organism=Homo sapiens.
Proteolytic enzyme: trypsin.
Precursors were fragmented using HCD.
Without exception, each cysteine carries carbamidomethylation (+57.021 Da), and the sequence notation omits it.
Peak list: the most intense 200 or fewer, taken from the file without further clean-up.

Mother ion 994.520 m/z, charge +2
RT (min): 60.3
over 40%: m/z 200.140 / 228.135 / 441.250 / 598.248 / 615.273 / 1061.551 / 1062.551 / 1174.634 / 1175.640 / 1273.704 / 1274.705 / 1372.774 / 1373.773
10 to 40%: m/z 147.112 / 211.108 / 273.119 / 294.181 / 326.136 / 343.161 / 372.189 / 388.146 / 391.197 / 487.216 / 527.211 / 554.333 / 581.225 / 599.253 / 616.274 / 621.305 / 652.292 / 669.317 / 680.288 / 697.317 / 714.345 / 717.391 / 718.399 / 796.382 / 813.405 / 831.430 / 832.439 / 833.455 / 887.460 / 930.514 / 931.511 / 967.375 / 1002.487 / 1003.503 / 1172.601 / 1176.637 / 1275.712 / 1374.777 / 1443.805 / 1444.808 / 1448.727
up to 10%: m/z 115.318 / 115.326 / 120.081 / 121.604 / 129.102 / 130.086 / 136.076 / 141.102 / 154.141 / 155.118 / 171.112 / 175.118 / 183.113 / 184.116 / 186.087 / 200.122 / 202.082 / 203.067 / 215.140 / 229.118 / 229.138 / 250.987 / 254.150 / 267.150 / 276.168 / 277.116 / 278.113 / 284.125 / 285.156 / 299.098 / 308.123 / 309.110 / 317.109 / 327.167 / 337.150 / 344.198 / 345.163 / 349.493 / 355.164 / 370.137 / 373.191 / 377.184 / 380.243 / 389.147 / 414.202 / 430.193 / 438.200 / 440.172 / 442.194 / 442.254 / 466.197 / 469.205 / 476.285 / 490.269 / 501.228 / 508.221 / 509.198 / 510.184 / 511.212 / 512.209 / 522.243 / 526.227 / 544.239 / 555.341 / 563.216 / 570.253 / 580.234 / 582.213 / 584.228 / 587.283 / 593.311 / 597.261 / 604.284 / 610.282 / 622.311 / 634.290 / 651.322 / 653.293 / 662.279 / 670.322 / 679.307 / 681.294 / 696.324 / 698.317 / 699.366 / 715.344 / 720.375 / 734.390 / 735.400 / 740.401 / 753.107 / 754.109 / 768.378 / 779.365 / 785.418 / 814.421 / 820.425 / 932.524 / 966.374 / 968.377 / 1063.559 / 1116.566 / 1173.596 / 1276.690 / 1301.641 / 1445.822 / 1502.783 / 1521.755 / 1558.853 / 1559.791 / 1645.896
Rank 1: NLDSNAVVIMVNYIFFK picked at isotope +1 (strong, 90%)
Intensity explained: 71%
Bonds covered: 14 of 16
Fragment matches: imm. F (120.081) | y1-H2O+ (129.102) | y1-NH3+ (130.086) | imm. Y (136.076) | y1+ (147.112) | internal AV (171.112) | internal NA (186.087) | a2+ (200.140) | internal SN (202.082) | internal DS (203.067) | b2-NH3+ (211.108) | b2+ (228.135) | internal LD (229.118) | b2+ 13C (229.138) | internal SNA (273.119) | internal NY (278.113) | internal NAV (285.156) | y2+ (294.181) | internal DSN-H2O (299.098) | internal DSN (317.109) | b3-NH3+ (326.136) | b3+ (343.161) | internal VIM (344.198) | internal SNAV (372.189) | internal SNAV 13C (373.191) | internal VNY (377.184) | internal DSNA (388.146) | internal DSNA 13C (389.147) | internal NYI (391.197) | b4+ (430.193) | y3+ (441.250) | y3+ 13C (442.254) | internal VNYI (490.269) | internal MVNY (508.221) | b5-H2O+ (526.227) | b5-NH3+ (527.211) | b5+ (544.239) | y4+ (554.333) | y4+ 13C (555.341) | b6-H2O+ (597.261) | b6-NH3+ (598.248) | b6-NH3+ 13C (599.253) | b6+ (615.273) | b6+ 13C (616.274) | b7-H2O+ (696.324) | b7-NH3+ (697.317) | b7-NH3+ 13C (698.317) | b7+ (714.345) | b7+ 13C (715.344) | y5+ (717.391) | y5+ 13C (718.399) | a8+ (785.418) | b8-NH3+ (796.382) | b8+ (813.405) | y6-NH3+ (814.421) | y7+ (930.514) | y7+ 13C (931.511) | y8+ (1061.551) | y8+ 13C (1062.551) | y8+ 13C2 (1063.559) | y9+ (1174.634) | y9+ 13C (1175.640) | y9+ 13C2 (1176.637) | y10+ (1273.704) | y10+ 13C (1274.705) | y10+ 13C2 (1275.712) | y11+ (1372.774) | y11+ 13C (1373.773) | y11+ 13C2 (1374.777) | y12+ (1443.805) | y12+ 13C (1444.808) | y12+ 13C2 (1445.822)